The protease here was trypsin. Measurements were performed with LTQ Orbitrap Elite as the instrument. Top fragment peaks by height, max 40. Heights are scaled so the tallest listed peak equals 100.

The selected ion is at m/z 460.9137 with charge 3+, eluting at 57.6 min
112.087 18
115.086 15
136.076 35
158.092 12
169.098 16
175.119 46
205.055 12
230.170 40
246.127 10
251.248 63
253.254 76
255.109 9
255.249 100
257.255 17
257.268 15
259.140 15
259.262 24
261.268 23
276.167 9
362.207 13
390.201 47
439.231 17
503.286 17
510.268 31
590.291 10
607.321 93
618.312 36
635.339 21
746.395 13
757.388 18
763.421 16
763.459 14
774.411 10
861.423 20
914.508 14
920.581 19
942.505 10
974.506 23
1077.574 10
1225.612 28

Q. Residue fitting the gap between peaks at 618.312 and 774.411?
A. The spacing of 156.099 matches arginine (R), whose residue mass is 156.101.

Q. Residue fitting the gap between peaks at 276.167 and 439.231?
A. A residue mass of 163.063, that of tyrosine (Y), matches the observed gap of 163.064.

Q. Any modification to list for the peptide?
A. Yes. Mods: a TMT 6/10/11-plex tag on the N-terminus and carbamidomethylation on C1.

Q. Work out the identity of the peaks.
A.
| m/z | ion |
|---|---|
| 175.12 | y1 |
| 276.17 | y2 |
| 439.23 | y3 |
| 510.27 | y4 |
| 607.32 | y5 |
| 763.42 | y6 |
| 390.20 | b1 |
| 503.29 | b2 |
| 618.31 | b3 |
| 774.41 | b4 |
| 942.51 | b6 |
| 158.09 | y1-NH3 |
| 259.14 | y2-NH3 |
| 590.29 | y5-NH3 |
| 746.40 | y6-NH3 |
| 861.42 | y7-NH3 |
| 974.51 | y8-NH3 |
| 757.39 | b4-NH3 |
| 362.21 | a1 |
| 914.51 | a6 |
| 169.10 | int(PA) |
| 112.09 | imm(R-NH3) |
| 136.08 | imm(Y) |
| 230.17 | whole tag |

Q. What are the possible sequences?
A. (+229.16)-C(+57.02)LDRPAYTR (0.99)

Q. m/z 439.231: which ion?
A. m/z 439.231 corresponds to y3, i.e. the last 3 residues (YTR), charge 1+.

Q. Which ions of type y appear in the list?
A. y1, y2, y3, y4, y5 and y6.

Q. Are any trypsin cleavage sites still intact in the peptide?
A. Missed cleavages: none.

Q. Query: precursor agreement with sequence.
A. The calculated m/z is 460.9134, so the error is +0.7 ppm.